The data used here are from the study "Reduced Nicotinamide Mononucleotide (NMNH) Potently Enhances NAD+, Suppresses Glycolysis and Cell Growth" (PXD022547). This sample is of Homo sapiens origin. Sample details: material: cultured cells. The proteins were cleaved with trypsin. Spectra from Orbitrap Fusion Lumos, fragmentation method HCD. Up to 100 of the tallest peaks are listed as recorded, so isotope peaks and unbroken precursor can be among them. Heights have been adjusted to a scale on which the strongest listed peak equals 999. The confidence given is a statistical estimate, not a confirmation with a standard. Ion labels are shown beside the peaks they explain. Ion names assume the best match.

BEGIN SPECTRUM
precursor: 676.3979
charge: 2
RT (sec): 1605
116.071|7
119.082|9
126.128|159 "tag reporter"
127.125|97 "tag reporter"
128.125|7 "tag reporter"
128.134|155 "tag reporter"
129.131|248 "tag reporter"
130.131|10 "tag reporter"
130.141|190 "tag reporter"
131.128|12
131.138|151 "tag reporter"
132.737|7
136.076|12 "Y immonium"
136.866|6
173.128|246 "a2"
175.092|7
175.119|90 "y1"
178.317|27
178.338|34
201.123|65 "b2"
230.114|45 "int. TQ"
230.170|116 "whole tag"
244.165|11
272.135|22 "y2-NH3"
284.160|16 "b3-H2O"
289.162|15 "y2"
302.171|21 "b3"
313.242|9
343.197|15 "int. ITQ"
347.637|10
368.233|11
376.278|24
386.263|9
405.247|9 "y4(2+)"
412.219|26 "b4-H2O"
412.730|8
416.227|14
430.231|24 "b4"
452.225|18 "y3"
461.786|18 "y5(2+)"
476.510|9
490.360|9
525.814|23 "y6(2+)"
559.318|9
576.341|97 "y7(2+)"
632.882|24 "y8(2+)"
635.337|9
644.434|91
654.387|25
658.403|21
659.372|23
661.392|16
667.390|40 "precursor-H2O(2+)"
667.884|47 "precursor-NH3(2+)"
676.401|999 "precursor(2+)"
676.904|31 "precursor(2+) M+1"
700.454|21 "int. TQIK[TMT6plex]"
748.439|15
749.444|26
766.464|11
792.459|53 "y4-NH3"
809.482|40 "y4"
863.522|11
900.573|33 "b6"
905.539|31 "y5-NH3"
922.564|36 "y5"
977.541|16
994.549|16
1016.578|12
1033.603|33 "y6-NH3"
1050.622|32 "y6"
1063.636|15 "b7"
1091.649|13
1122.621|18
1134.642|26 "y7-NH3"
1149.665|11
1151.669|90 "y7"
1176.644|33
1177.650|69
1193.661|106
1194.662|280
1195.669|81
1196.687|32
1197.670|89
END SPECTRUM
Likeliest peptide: SITQIK[TMT6plex]YNR
Match confidence: 0.99
Also possible: none in contention
Mods: a TMT 6/10/11-plex tag on K6 | Calculated monoisotopic mass: 1350.7822 Da | Precursor error: -0.7 ppm | Matched intensity: 73% | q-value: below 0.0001 | Source protein: Eukaryotic translation initiation factor 3 subunit I (EIF3I, Q13347) | Taxon: Homo sapiens | Precursor neutral mass: 1350.781 Da | Residues whose order the peaks leave open: none